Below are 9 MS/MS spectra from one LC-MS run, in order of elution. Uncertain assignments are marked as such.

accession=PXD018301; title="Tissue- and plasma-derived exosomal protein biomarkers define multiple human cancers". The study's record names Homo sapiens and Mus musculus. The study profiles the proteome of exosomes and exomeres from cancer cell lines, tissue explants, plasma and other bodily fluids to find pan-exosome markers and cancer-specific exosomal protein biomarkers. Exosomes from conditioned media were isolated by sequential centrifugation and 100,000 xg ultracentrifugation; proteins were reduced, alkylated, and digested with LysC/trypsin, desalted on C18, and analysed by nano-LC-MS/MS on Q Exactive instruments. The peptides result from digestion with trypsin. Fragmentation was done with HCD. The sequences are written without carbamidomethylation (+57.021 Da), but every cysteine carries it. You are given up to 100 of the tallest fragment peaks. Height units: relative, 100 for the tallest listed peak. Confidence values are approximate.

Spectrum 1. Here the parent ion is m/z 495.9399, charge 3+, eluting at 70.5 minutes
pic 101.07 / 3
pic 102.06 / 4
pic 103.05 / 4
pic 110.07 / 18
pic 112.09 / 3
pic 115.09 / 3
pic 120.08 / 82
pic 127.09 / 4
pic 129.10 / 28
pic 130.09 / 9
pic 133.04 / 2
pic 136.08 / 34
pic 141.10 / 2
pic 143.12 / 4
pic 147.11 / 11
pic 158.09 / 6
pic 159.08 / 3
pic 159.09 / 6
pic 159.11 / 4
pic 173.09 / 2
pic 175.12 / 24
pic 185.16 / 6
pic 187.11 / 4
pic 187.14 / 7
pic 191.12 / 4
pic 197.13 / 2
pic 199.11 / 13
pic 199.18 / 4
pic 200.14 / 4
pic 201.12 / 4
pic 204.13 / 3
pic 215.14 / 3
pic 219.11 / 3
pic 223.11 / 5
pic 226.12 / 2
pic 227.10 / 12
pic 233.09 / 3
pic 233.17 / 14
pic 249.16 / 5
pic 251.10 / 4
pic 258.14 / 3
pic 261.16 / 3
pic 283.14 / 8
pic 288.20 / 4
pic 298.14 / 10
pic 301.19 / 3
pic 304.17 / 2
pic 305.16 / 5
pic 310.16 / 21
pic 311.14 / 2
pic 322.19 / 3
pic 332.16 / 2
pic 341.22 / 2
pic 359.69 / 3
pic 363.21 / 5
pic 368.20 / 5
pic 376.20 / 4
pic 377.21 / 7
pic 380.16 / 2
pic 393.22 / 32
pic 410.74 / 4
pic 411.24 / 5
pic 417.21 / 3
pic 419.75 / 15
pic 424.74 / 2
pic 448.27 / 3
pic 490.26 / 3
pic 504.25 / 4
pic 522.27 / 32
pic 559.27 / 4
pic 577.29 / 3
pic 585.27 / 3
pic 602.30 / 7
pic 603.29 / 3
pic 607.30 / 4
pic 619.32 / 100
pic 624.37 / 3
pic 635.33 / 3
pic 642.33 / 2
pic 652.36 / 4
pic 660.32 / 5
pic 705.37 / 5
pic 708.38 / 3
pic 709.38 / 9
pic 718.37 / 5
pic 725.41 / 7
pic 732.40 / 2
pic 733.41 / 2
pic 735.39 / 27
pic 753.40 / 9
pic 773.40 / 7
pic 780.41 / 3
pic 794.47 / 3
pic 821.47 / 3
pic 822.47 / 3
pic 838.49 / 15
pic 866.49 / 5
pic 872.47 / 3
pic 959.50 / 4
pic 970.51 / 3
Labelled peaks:
y1 175.12
y2 322.19
y3 393.22
y4 522.27
y5 619.32
y5 2+ 310.16
y6 732.40
b3 448.27
b5 652.36
b6 753.40
b6 2+ 377.21
b7 866.49
y1-NH3 158.09
y2-NH3 305.16
y3-NH3 376.20
y4-H2O 504.25
y5-NH3 602.30
b5-NH3 635.33
b6-H2O 735.39
b6-H2O 2+ 368.20
b7-H2O 2+ 424.74
a5 624.37
a6 725.41
a7 838.49
int TI-CO 187.14
int AF-CO 191.12
int TI-H2O 197.13
int PE-CO 199.11
int TI 215.14
int AF 219.11
int PE 227.10
int PEA 298.14
E immonium 102.06
R-NH3 immonium 112.09
F immonium 120.08
Y immonium 136.08
Ranking: {"KYRGFTIPEAFR picked at isotope +1": "secure, 99%"}

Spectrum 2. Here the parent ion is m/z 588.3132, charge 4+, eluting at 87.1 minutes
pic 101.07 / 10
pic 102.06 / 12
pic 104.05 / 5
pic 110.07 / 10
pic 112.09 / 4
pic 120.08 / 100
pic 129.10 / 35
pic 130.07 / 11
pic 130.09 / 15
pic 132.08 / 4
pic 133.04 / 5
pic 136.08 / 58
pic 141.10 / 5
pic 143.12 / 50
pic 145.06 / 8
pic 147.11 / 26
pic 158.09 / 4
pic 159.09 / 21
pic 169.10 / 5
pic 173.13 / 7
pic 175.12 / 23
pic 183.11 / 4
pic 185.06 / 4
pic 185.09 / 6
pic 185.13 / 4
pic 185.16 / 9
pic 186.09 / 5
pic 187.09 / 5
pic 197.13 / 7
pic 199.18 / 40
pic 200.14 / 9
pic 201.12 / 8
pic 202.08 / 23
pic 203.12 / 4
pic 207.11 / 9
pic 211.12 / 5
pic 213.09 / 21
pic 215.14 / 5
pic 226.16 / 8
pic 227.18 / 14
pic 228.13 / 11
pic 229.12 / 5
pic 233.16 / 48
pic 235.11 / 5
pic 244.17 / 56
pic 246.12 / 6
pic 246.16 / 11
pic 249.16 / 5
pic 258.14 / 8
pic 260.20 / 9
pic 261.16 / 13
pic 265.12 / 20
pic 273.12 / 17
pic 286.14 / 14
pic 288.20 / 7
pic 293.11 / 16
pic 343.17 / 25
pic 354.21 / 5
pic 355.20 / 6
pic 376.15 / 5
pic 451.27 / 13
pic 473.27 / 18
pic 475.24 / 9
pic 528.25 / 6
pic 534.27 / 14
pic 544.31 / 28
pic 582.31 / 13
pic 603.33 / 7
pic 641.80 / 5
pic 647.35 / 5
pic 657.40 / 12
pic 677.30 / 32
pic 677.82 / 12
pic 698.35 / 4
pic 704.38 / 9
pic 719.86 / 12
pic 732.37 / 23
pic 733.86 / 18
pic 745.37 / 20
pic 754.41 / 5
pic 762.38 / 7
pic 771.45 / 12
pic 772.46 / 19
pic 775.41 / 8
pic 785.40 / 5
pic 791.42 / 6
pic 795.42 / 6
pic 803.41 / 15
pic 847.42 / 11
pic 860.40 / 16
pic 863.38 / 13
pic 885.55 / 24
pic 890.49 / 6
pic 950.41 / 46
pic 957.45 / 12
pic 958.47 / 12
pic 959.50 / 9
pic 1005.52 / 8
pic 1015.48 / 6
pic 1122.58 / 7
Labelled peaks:
y1 147.11
y2 244.17
y4 473.27
y5 544.31
y6 657.40
b3 343.17
b6 528.25
b12 2+ 641.80
b14 2+ 733.86
b16 2+ 847.42
y1-H2O 129.10
y1-NH3 130.09
y2-H2O 226.16
y3-H2O 354.21
y3-NH3 355.20
y4-H2O 2+ 228.13
y7-NH3 754.41
b2-NH3 211.12
Q immonium 101.07
E immonium 102.06
R-NH3 immonium 112.09
W immonium 159.09
Ranking: {"ARN[+0.9840]GAGWGPEREAIINLATQPK": "probable, 85%"}

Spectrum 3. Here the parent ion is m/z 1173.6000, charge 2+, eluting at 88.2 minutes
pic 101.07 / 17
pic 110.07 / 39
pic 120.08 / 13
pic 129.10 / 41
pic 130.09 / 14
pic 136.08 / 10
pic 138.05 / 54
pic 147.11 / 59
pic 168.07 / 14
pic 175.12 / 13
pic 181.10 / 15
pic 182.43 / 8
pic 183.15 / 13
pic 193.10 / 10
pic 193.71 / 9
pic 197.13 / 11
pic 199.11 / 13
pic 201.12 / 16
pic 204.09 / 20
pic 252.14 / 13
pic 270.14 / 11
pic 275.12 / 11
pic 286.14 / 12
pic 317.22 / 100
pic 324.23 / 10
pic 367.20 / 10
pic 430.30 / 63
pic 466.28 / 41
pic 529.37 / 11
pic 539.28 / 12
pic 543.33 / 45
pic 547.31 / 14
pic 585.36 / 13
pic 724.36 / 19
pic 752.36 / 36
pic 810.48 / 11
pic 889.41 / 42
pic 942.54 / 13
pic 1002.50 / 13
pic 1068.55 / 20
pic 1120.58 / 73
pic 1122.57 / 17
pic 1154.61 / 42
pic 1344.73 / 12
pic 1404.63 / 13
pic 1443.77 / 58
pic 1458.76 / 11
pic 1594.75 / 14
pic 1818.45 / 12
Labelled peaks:
y1 147.11
y3 317.22
y4 430.30
y5 529.37
y9 942.54
b3 286.14
b7 752.36
b8 889.41
b9 1002.50
y1-H2O 129.10
y1-NH3 130.09
a7 724.36
Q immonium 101.07
H immonium 110.07
Ranking: {"N[+0.9840]GLLTDHHICEINGQNVIGLK": "probable, 85%"}

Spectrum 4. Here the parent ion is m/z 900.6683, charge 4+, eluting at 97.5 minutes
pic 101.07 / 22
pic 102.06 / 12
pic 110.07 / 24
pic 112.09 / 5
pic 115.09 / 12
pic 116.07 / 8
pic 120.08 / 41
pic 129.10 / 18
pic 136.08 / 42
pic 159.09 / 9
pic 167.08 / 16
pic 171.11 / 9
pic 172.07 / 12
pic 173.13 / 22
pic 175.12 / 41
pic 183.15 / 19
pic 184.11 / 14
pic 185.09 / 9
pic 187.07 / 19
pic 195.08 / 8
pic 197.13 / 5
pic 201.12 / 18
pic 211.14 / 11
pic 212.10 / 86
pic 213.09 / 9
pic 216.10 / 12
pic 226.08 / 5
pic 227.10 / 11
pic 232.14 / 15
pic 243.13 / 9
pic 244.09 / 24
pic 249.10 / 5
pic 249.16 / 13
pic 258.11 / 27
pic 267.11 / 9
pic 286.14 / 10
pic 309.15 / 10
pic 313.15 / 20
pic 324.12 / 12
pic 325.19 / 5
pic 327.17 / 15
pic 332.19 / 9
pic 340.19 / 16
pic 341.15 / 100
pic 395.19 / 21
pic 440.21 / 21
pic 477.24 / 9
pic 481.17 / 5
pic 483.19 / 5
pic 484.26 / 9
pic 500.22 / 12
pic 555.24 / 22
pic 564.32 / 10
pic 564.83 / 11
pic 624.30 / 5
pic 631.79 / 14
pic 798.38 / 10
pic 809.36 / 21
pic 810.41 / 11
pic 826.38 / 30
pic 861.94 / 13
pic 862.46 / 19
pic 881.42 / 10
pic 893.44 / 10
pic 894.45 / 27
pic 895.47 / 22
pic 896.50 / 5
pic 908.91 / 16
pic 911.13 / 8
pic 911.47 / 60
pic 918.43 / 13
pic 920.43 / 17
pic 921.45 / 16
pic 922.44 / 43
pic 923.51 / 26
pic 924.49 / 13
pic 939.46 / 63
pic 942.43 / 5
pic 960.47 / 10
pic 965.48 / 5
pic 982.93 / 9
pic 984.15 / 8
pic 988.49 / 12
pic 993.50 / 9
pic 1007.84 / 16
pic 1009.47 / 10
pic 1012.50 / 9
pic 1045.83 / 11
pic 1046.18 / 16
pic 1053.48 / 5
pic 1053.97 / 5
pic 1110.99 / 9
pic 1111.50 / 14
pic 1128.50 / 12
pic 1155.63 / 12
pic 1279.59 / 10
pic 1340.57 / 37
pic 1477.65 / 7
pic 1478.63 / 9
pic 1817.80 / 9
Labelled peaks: no ion series assigned
Ranking: no confident match

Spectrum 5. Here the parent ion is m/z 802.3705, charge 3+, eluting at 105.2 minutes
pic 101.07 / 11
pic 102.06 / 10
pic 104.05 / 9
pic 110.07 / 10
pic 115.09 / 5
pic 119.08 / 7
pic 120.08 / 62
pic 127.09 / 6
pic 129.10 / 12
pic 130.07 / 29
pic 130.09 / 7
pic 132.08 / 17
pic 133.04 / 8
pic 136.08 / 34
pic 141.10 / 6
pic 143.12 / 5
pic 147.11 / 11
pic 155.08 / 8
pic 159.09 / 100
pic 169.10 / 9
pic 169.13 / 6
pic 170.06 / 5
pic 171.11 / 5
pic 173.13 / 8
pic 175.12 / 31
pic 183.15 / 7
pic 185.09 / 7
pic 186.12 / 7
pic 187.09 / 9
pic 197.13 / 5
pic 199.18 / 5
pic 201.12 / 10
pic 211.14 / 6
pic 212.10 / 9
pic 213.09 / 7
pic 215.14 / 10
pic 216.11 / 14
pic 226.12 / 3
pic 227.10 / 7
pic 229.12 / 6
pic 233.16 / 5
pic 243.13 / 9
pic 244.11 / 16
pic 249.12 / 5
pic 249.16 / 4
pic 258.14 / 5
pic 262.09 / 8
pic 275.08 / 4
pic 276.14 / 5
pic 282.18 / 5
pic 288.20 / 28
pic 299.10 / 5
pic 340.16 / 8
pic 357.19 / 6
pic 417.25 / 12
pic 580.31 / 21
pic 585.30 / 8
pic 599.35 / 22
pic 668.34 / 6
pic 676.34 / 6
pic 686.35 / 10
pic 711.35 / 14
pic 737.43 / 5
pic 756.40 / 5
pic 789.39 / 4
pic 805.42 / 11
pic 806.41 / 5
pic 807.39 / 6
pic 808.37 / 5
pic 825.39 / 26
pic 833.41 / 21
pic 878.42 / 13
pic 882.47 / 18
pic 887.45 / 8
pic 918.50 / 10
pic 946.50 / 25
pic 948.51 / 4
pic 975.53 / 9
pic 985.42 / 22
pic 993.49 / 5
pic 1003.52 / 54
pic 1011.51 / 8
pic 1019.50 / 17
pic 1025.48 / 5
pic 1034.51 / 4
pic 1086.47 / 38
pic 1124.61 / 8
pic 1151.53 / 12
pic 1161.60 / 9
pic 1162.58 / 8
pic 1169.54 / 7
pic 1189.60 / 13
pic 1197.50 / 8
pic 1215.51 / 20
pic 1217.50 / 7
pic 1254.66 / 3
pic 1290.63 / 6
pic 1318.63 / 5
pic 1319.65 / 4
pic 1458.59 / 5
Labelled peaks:
y1 175.12
y2 288.20
y3 417.25
y4 580.31
y5 711.35
y6 825.39
y7 985.42
y8 1086.47
y9 1215.51
b3 357.19
b5 585.30
b6 686.35
b7 833.41
b8 946.50
b9 1003.52
b10 1189.60
y6-H2O 807.39
y6-NH3 808.37
y9-H2O 1197.50
b3-NH3 340.16
b6-H2O 668.34
a7 805.42
a8 918.50
a9 975.53
a10 1161.60
int LG-CO 143.12
int LG 171.11
int VE-CO 201.12
int EL-CO 215.14
int GW-CO 216.11
int VE 229.12
int EL 243.13
int GW 244.11
int TF 249.12
int TC 262.09
int CN 275.08
E immonium 102.06
M immonium 104.05
F immonium 120.08
C(cam) immonium 133.04
Y immonium 136.08
W immonium 159.09
Ranking: {"AERVETFLGWETCNMYELR picked at isotope +1": "secure, 99%"}

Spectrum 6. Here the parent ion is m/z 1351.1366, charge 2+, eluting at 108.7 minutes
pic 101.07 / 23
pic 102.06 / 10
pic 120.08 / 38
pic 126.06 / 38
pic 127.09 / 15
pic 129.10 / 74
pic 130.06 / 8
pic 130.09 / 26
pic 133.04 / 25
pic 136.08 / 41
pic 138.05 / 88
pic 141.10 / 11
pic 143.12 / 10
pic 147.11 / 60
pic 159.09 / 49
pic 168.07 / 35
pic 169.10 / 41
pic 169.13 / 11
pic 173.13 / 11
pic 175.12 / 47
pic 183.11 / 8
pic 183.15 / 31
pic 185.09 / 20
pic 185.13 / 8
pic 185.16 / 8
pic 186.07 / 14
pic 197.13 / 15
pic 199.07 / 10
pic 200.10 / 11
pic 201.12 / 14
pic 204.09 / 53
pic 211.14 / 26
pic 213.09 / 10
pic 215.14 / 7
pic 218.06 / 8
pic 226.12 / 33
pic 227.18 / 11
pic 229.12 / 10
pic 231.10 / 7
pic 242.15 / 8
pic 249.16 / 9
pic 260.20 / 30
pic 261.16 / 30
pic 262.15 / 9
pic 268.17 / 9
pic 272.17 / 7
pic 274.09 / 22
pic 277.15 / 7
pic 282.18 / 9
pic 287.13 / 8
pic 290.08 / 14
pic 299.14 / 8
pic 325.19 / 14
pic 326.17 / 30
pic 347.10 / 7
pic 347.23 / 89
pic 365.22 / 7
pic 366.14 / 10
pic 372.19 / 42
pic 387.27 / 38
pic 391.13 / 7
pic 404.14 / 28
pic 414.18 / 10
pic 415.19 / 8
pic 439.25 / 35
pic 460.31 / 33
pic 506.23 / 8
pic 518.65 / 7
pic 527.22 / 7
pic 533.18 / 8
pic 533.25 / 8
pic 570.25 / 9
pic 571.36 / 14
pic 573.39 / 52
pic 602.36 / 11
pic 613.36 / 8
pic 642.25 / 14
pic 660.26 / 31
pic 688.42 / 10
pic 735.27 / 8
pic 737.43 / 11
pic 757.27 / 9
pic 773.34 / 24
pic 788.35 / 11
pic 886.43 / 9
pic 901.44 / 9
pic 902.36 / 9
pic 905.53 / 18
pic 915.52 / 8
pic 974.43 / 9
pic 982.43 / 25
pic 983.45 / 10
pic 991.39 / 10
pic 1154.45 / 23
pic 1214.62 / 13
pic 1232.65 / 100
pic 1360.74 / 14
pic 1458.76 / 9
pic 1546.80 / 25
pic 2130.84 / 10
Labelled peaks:
y1 147.11
y2 260.20
y3 347.23
y4 460.31
y5 573.39
y6 688.42
y11 1232.65
y12 1360.74
y13 1546.80
b3 404.14
b4 533.18
b6 735.27
b9 991.39
b10 1154.45
y1-H2O 129.10
y1-NH3 130.09
int TGQ 287.13
int GCE 347.10
int CET 391.13
int WDL 415.19
int PSSSWD 660.26
Q immonium 101.07
E immonium 102.06
C(cam) immonium 133.04
Y immonium 136.08
W immonium 159.09
Ranking: {"WGCETTGQAYWKPSSSWDLISLK picked at isotope +1": "secure, 99%"}

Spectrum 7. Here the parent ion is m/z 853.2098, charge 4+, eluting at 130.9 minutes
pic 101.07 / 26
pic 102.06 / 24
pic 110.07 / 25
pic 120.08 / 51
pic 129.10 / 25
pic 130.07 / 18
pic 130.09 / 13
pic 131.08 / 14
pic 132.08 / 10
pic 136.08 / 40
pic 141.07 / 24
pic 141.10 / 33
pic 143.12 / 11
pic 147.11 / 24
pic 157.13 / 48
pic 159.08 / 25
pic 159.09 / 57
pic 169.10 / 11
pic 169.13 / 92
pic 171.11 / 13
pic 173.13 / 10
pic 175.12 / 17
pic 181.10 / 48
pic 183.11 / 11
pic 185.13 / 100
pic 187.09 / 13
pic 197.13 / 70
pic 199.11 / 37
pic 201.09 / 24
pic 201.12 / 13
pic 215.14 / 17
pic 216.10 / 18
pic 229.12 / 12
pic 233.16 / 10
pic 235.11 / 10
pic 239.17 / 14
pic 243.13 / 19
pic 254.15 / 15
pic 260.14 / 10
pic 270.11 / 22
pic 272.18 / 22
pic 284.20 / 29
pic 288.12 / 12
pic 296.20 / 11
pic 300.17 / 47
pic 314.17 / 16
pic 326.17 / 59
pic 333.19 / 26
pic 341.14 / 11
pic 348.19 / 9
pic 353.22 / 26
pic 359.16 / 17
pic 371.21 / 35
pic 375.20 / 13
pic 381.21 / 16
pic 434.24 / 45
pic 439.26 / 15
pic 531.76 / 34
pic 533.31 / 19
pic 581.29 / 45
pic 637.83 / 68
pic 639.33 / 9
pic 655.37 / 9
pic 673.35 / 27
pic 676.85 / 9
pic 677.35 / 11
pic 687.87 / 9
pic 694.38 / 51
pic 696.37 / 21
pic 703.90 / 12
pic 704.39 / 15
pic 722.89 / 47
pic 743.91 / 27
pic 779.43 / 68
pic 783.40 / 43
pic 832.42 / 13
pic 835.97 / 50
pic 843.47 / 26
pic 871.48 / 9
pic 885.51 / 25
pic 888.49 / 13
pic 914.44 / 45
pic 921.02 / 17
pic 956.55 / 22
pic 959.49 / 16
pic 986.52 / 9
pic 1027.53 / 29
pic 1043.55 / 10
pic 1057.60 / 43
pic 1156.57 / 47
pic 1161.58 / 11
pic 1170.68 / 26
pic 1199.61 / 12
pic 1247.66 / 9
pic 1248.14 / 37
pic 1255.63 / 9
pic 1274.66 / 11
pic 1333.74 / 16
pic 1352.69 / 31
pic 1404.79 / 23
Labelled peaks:
y1 147.11
y2 333.19
y3 434.24
y4 533.31
y5 696.37
y6 783.40
y7 914.44
y8 1027.53
y9 1156.57
y10 1255.63
y11 1352.69
y11 2+ 676.85
b2 185.13
b3 284.20
b12 1274.66
b12 2+ 637.83
b13 2+ 673.35
b14 2+ 722.89
b15 2+ 779.43
b16 2+ 835.97
b17 2+ 885.51
b18 2+ 921.02
y1-H2O 129.10
y1-NH3 130.09
a2 157.13
int PVE 326.17
int PVEI 439.26
int PALGHY 639.33
Q immonium 101.07
E immonium 102.06
H immonium 110.07
Y immonium 136.08
W immonium 159.09
y11 2+ isotope 677.35
Ranking: {"ALVPALGHYSQHAVLLVASQPVEIMSYVTWK picked at isotope +2": "secure, 98%"}

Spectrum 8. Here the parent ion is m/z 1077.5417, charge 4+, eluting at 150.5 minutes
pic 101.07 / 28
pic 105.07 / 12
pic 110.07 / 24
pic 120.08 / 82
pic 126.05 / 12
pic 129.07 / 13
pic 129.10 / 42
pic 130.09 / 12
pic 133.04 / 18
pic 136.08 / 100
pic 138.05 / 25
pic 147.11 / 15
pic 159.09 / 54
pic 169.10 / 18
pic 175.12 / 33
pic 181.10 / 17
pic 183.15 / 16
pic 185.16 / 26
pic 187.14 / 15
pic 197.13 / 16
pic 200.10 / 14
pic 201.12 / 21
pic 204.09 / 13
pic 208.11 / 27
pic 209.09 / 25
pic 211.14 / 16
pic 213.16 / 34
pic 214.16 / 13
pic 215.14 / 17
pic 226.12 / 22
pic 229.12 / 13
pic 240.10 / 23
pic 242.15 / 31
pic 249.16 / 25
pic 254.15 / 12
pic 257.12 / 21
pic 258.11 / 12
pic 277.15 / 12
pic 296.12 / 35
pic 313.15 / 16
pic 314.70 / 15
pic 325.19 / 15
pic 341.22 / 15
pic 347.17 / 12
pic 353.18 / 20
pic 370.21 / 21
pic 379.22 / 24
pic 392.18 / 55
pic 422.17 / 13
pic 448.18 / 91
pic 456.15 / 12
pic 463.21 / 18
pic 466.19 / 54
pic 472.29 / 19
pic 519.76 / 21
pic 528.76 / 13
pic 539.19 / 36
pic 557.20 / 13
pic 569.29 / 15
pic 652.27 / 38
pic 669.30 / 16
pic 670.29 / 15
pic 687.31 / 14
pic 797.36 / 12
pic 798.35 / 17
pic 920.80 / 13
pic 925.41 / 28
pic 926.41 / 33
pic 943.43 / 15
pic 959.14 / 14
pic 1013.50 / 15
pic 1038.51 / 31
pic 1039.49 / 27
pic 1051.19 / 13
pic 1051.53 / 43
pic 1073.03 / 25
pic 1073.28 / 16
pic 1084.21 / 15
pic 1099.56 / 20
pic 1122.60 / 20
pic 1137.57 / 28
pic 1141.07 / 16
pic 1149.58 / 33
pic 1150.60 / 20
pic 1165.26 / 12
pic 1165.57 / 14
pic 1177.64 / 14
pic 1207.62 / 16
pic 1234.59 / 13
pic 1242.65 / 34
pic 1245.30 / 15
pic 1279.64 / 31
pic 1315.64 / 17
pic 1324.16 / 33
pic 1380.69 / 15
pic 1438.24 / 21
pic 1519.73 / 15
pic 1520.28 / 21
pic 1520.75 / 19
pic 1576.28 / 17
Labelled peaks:
y1 175.12
y4 472.29
y5 2+ 314.70
y6 2+ 379.22
y19 2+ 1149.58
y20 2+ 1242.65
y21 2+ 1324.16
y22 2+ 1380.69
y22 3+ 920.80
y23 2+ 1438.24
y23 3+ 959.14
y24 2+ 1519.73
y24 3+ 1013.50
y25 2+ 1576.28
y25 3+ 1051.19
y26 3+ 1084.21
b2 226.12
b3 313.15
b6 687.31
b8 943.43
y6-H2O 2+ 370.21
y19-NH3 2+ 1141.07
y21-NH3 2+ 1315.64
b2-H2O 208.11
b2-NH3 209.09
b3-NH3 296.12
b4-NH3 456.15
b5-NH3 557.20
b6-H2O 669.30
b6-NH3 670.29
b7-H2O 797.36
b7-NH3 798.35
b8-H2O 925.41
b8-NH3 926.41
b9-H2O 1038.51
b9-NH3 1039.49
b10-H2O 1137.57
a1 101.07
precursor-NH3 4+ 1073.03
int LV-CO 185.16
int TL-CO 187.14
int TL-H2O 197.13
int SL 201.12
int LV 213.16
int LQ-CO 214.16
int TL 215.14
int DI 229.12
int EQ-H2O 240.10
int LQ 242.15
int LY-CO 249.16
int QQ 257.12
int EQ 258.11
int LY 277.15
int QLV 341.22
int LYD 392.18
C(cam) immonium 133.04
Y immonium 136.08
W immonium 159.09
y25 3+ isotope 1051.53
precursor-NH3 4+ isotope 1073.28
Ranking: {"QPSCTLQQLVLYDIYWTNEVEEQLRALEEERPSLR picked at isotope +1": "probable, 90%"}

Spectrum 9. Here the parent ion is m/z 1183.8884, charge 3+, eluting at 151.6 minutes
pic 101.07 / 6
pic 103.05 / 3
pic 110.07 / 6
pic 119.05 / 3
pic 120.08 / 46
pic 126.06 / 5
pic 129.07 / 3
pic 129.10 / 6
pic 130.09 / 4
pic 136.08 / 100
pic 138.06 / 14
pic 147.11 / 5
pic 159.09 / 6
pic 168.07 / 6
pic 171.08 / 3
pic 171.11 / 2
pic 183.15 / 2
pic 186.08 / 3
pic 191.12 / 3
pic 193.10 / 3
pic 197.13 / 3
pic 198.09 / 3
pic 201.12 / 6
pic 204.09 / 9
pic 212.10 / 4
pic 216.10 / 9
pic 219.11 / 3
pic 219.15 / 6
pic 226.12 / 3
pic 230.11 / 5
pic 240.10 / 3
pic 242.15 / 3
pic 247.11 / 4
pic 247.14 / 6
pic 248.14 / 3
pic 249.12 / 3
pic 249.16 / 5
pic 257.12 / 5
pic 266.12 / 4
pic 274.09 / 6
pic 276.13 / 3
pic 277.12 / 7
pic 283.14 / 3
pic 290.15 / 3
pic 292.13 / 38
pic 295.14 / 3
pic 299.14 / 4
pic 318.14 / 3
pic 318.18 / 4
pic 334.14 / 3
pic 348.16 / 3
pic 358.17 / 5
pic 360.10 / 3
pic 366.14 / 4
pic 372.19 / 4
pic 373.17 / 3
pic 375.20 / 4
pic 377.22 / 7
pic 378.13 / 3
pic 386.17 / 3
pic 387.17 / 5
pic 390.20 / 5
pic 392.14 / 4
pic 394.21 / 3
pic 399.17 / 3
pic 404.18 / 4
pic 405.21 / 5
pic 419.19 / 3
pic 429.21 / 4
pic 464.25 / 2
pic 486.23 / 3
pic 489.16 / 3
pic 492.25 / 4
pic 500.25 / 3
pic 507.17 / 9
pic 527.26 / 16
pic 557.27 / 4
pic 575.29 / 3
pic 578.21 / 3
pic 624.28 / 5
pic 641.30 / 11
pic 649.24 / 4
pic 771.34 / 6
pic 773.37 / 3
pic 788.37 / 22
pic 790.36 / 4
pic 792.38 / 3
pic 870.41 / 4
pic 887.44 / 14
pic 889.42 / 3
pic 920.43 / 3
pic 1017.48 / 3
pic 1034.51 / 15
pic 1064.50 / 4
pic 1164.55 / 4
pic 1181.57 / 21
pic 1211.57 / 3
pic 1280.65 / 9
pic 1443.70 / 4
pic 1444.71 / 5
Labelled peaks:
y1 147.11
y3 390.20
y4 527.26
y5 641.30
y6 788.37
y7 887.44
y8 1034.51
y9 1181.57
y10 1280.65
y11 1443.70
b2 129.07
b3 292.13
b4 405.21
b5 492.25
b10 1064.50
b11 1211.57
y1-H2O 129.10
y1-NH3 130.09
y3-H2O 372.19
y3-NH3 373.17
y5-NH3 624.28
y6-NH3 771.34
y7-NH3 870.41
y8-NH3 1017.48
y9-NH3 1164.55
b6-H2O 575.29
a2 101.07
a4 377.22
a5 464.25
int VA 171.11
int AF-CO 191.12
int TN-H2O 198.09
int LS 201.12
int TQ-H2O 212.10
int TN 216.10
int AF 219.11
int FV-CO 219.15
int TQ 230.11
int VAA 242.15
int FV 247.14
int QF-CO 248.14
int FE-CO 249.12
int QQ 257.12
int HQ 266.12
int QF 276.13
int FE 277.12
int AAF 290.15
int FF 295.14
int FVA 318.18
int AFE 348.16
int TQQ 358.17
int EDD 360.10
int QFV 375.20
int DDF 378.13
int FED 392.14
int VFF 394.21
int FNH 399.17
int AAFE 419.19
int FEDD 507.17
H immonium 110.07
F immonium 120.08
Y immonium 136.08
y11 isotope 1444.71
Ranking: {"AGYLSTNTQQFVAAFEDDFYVFFVFNHQDK picked at isotope +1": "secure, 99%"}